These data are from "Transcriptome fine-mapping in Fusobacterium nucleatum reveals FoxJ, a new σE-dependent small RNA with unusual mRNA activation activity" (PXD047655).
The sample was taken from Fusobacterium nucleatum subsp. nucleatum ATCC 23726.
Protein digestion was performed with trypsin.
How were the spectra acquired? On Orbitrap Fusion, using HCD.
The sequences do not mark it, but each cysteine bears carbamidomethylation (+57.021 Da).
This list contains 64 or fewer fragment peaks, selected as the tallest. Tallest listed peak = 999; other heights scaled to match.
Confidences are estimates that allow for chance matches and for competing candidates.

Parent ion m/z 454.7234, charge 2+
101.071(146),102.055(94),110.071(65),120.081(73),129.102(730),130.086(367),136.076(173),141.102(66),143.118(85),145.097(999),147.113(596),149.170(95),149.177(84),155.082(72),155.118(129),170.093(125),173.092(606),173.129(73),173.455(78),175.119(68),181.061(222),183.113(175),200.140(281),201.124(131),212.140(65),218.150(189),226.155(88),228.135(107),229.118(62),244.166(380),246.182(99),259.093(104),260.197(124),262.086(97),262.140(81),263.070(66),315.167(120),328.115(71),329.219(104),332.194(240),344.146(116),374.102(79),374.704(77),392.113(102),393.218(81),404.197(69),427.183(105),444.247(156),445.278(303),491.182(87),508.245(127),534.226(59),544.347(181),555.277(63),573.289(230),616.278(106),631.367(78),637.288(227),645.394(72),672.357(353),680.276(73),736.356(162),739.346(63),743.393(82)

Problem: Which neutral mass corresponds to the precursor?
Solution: Multiplying (m/z − 1.00728) by 2 gives a neutral mass of 907.432 Da.

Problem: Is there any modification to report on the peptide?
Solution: Yes: oxidation on M6.

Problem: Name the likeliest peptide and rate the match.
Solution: TAVEDM[Oxidation]VK
Estimated confidence: very high

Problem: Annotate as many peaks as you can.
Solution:
145.097,a2
129.102,y1-H2O
173.092,b2
147.113,y1
244.166,a3
130.086,y1-NH3
672.357,y6-CH4SO
573.289,y5-CH4SO
637.288,y5
736.356,y6
444.247,y4-CH4SO
508.245,y4
344.146,internal VED
329.219,y3-CH4SO
392.113,internal EDM[Oxidation]
246.182,y2
102.055,imm. E
491.182,internal VEDM[Oxidation]
743.393,y7-CH4SO
393.218,y3
374.102,internal EDM[Oxidation]-H2O
155.082,b2-H2O
404.197,y7²⁺

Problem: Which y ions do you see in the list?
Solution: y1, y2, y3, y4, y5, y6 and y7.